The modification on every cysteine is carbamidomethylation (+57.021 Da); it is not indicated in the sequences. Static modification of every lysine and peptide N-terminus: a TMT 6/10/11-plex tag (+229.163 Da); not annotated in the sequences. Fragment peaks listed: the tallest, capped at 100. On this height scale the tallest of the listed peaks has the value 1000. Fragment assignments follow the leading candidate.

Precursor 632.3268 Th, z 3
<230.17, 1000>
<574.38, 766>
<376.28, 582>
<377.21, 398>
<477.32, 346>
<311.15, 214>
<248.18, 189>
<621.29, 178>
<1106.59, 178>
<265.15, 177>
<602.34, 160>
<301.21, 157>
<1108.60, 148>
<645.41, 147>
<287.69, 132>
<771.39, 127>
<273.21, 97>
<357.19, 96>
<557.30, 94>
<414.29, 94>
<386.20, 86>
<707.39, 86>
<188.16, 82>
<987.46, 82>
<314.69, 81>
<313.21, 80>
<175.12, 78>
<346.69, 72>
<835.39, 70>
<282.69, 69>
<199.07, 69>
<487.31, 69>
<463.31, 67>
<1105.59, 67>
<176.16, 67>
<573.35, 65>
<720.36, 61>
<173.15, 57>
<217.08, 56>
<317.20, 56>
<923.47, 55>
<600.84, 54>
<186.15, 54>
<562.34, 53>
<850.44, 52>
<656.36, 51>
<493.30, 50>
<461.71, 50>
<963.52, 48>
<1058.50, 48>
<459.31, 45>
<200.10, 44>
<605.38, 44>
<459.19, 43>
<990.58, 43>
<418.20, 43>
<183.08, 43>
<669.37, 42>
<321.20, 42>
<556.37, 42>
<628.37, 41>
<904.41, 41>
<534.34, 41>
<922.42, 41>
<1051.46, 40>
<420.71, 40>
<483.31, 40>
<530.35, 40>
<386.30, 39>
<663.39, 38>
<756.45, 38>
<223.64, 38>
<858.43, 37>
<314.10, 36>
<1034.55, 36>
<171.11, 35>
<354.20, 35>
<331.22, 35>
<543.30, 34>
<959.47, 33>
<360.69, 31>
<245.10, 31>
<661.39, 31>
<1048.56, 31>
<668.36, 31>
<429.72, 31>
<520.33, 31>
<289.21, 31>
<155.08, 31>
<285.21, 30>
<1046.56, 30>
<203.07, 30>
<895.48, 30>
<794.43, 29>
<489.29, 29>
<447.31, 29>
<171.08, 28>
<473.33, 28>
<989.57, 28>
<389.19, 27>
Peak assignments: 376.28 y1 +K; 477.32 y2 +T; 574.38 y3 +P; 287.69 y3++; 645.41 y4 +A; 377.21 b1 +M[Oxidation]; 621.29 b3 +PM[Oxidation]; 720.36 b4 +V; 835.39 b5 +D; 922.42 b6 +S; 1051.46 b7 +E; 459.31 y2-H2O; 556.37 y3-H2O; 756.45 y5-NH3; 557.30 b3-CH4SO; 656.36 b4-CH4SO; 771.39 b5-CH4SO; 858.43 b6-CH4SO; 904.41 b6-H2O; 987.46 b7-CH4SO; 1058.50 b8-CH4SO; 459.19 internal PM[Oxidation]VD; 230.17 intact tag
First choice: M[Oxidation]PM[Oxidation]VDSEAQAPTK (confident, 99%)
Elemental formula: C74[13C]8H137N17[15N]2O27S2 | Theoretical neutral mass: 1893.9582 Da | Intensity explained: 49% | Backbone bonds with an ion: 10 of 12 | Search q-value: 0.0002 | From protein: Muscarinic acetylcholine receptor M1 (Chrm1, P08482) | Residues whose order the peaks leave open: P2-M3, A8-Q9

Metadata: The sample was obtained from Rattus norvegicus. Sample details: material: whole brain. Enzymatic digestion was performed using trypsin. Acquisition: HCD on Orbitrap Fusion.